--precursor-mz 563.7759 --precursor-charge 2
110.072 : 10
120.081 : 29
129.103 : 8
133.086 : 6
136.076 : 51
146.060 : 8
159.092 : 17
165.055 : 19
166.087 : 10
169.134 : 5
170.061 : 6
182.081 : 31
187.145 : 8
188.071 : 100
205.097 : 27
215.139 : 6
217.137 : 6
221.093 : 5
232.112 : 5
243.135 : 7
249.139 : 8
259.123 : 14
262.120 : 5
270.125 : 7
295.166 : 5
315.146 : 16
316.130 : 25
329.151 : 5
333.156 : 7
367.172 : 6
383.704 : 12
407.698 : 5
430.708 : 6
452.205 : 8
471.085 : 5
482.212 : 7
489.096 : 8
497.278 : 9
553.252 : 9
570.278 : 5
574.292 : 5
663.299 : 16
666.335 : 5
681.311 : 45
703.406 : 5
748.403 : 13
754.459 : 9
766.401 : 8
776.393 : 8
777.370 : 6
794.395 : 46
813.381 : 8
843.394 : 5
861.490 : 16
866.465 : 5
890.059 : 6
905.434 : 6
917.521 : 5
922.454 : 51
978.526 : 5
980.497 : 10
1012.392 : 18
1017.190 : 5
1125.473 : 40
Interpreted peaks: imm. H 110.07, imm. W 159.09, y1 205.10, b3 315.15, y2-NH3 316.13, y2 333.16, HTQ internal 367.17, b4 452.21, b5 553.25, b6-H2O 663.30, b6 681.31, a7 766.40, b7-NH3 777.37, b7 794.40, b8-NH3 905.43, b8 922.45
Rank 1: GAWHTQIQW
P(correct): 0.99
Precursor error: +1.5 ppm; Intensity explained: 34%; Cleavages seen: 6 of 8; Taxon: Homo sapiens; Residues whose order the peaks leave open: G1-W3

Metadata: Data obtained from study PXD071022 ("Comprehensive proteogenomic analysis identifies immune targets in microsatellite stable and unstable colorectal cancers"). The origin of the sample is Homo sapiens. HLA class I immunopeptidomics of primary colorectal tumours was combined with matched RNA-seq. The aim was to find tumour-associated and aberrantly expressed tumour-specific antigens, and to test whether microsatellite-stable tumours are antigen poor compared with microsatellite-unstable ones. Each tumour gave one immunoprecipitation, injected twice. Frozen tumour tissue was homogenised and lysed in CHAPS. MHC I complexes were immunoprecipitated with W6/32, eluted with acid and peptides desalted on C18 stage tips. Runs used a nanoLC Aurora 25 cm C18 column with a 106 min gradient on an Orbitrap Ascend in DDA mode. Recorded for this sample: material: primary tumor tissue (colon); clinical group: colorectal adenocarcinoma; extract: HLA class I peptides (W6/32 immunoprecipitation). The peptides went into the measurement without being digested by a protease. Mass spectrometer: Orbitrap Ascend.